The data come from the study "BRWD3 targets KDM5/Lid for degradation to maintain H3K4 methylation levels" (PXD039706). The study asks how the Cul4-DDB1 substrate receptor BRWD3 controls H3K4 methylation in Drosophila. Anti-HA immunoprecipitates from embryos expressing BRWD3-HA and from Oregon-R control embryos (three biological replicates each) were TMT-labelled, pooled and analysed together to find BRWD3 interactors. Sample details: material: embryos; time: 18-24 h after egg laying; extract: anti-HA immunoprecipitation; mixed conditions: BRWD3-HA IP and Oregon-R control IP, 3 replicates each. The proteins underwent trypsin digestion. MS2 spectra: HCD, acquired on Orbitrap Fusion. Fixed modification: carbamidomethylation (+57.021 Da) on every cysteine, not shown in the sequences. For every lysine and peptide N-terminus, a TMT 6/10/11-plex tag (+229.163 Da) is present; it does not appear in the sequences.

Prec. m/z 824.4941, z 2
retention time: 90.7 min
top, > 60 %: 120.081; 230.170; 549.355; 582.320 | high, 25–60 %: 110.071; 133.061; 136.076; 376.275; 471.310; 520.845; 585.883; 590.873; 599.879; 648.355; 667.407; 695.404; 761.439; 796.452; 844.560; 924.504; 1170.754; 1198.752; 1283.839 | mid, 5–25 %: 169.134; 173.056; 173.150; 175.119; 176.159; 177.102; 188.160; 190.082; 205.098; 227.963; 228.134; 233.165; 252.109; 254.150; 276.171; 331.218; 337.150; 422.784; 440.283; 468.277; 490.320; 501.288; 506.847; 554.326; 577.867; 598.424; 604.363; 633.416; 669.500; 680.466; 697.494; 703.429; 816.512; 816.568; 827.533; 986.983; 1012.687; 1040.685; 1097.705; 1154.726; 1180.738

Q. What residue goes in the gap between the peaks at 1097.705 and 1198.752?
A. Peak-to-peak difference 101.047; matches threonine (T), residue mass 101.048.

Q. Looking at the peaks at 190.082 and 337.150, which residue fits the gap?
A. Gap of 147.068 observed, consistent with residue mass 147.068 for phenylalanine (F).

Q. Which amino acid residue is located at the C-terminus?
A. Asparagine (N)

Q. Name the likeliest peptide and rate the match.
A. RIVVFPVGTIFGN [0.99]

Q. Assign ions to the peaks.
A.
y1: 133.061
y2: 190.082
y3: 337.150
b3: 598.424
b4: 697.494
b5: 844.560
b6^2: 471.310
b7: 1040.685
b7^2: 520.845
b8: 1097.705
b8^2: 549.355
b9: 1198.752
b9^2: 599.879
y2-NH3: 173.056
b4-NH3: 680.466
b5-NH3: 827.533
b9-H2O: 1180.738
b9-H2O^2: 590.873
a4: 669.500
a5: 816.568
a7: 1012.687
a9: 1170.754
PVG internal: 254.150
immonium F: 120.081
cleaved tag: 230.170

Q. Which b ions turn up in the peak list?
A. b3, b4, b5, b6, b7, b8 and b9.

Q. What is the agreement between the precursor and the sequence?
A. The calculated m/z comes out at 824.4928, for an error of +1.5 ppm.

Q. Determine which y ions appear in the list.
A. y1, y2 and y3.